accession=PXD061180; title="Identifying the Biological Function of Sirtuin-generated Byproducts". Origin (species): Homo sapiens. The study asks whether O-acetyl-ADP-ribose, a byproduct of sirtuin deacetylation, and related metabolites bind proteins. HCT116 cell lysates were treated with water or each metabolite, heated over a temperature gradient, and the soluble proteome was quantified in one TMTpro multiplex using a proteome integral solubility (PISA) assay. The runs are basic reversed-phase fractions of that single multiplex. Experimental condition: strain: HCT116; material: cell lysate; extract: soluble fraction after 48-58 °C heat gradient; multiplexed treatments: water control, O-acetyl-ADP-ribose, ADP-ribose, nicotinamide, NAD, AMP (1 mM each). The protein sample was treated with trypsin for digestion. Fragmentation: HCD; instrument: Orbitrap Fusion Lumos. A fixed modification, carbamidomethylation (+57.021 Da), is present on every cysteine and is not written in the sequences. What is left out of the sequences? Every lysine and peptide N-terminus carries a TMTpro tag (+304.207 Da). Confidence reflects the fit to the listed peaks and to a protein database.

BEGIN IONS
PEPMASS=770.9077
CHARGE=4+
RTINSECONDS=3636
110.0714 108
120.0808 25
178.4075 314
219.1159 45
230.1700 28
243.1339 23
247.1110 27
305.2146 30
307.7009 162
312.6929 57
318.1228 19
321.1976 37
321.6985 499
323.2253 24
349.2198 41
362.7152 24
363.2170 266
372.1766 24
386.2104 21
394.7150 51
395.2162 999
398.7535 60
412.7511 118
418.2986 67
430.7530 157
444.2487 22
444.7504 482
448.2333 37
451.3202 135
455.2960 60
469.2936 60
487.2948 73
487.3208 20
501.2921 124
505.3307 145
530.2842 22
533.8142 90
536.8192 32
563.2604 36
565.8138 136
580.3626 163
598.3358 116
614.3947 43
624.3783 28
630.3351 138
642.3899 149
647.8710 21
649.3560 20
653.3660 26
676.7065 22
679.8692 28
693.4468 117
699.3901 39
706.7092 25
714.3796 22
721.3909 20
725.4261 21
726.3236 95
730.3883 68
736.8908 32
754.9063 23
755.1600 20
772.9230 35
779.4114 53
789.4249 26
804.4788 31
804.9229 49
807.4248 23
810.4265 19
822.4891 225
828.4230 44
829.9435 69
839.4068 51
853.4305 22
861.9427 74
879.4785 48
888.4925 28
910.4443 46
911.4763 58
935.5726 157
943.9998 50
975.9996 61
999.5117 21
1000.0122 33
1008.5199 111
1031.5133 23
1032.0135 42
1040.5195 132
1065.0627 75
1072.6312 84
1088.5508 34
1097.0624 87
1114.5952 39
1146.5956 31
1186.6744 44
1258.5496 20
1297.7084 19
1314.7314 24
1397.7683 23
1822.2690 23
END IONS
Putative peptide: ISHM(ox)VIEEVNFM(ox)QNHLEIEK
Probability correct: 99%
Alternatives: none in contention
PTMs: oxidation on M4 and oxidation on M12
Backbone bonds with an ion: 19 of 19
Taxon: Homo sapiens
Fragment matches:
395.2162	b4 2+
321.6985	b3 2+
444.7504	b5 2+
822.4891	y4
580.3626	y2
935.5726	y5
642.3899	b3
505.3307	b2
630.3351	b8 2+
565.8138	b7 2+
451.3202	y1
1040.5195	y14 2+
501.2921	b6 2+
693.4468	y3
1008.5199	y14-CH4SO 2+
110.0714	imm H
1097.0624	y15 2+
1072.6312	y6
1065.0627	y15-CH4SO 2+
861.9427	y11 2+
829.9435	y11-CH4SO 2+
418.2986	b1
975.9996	y13 2+
911.4763	y12 2+
312.6929	b3-H2O 2+
943.9998	y13-CH4SO 2+
804.9229	y10 2+
879.4785	y12-CH4SO 2+
219.1159	internal M(ox)V-CO
1186.6744	y7
614.3947	a3
1032.0135	y14-NH3 2+
1114.5952	y16-CH4SO 2+
772.9230	y10-CH4SO 2+
1088.5508	y15-NH3 2+
736.8908	b10 2+
536.8192	y6 2+
804.4788	y4-H2O
1146.5956	y16 2+
305.2146	tag ion
679.8692	b9 2+
624.3783	b3-H2O
888.4925	b5
247.1110	internal M(ox)V
789.4249	b4
120.0808	imm F
372.1766	internal IEE
1314.7314	y8
1031.5133	y14-H2O 2+
754.9063	p-CH4SO 4+
243.1339	internal IE
1397.7683	y9-CH4SO
853.4305	y11-NH3 2+
386.2104	b4-H2O 2+
725.4261	b4-CH4SO
487.3208	b2-H2O
649.3560	y8-NH3 2+
755.1600	p-CH4SO 4+ isotope
810.4265	b11 2+
1297.7084	y8-NH3